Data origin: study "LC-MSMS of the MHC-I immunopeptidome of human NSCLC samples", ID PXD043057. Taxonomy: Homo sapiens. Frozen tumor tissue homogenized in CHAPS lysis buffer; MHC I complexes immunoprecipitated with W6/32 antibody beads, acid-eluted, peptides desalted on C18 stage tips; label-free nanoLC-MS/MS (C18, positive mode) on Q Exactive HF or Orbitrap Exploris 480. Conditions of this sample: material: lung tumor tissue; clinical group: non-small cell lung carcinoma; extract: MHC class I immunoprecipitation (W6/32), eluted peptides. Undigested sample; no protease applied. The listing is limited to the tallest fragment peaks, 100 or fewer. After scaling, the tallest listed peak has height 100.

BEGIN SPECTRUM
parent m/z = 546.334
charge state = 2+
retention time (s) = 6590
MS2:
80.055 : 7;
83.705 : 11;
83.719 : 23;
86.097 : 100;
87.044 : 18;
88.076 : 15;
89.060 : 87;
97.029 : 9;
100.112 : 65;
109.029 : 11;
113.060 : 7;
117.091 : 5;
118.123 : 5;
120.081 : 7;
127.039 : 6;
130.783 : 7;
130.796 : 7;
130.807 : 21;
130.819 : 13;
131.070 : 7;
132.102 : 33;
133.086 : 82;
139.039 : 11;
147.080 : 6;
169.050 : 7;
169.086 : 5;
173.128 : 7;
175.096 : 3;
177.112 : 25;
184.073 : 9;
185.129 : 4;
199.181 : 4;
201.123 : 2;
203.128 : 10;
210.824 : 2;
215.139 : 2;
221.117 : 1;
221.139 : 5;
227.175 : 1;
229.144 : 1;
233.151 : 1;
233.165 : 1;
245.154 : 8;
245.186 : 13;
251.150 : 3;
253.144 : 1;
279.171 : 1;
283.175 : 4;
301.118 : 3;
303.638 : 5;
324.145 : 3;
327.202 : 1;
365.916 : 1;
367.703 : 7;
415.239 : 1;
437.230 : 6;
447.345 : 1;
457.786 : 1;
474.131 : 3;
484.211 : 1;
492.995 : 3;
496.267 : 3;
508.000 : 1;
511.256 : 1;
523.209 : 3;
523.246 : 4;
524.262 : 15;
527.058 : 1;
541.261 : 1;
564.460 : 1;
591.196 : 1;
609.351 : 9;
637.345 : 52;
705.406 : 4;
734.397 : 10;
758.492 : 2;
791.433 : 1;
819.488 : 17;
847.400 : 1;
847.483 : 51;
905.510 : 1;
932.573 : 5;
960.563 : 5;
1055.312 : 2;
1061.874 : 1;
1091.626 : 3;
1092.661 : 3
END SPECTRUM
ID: SLWHLPLLL [0.99]
Mods: none; Formula: C55H86N12O11; Monoisotopic mass: 1090.6539 Da; Matched intensity: 37%; Bond coverage: 6 of 8; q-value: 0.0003; Source protein: Protoheme IX farnesyltransferase, mitochondrial (COX10, Q12887); Residues: 415-423; Precursor neutral mass: 1090.653 Da
Identified fragments:
imm. L/I 86.097
b5+ 637.345
b7+ 847.483
y1+ 132.102
a7+ 819.488
b4+ 524.262
y2+ 245.186
b6+ 734.397
a5+ 609.351
a2+ 173.128
b6++ 367.703
int. LWH 437.230
b8+ 960.563
a8+ 932.573
a4+ 496.267
b2+ 201.123
b7-H2O++ 415.239
y2-H2O+ 227.175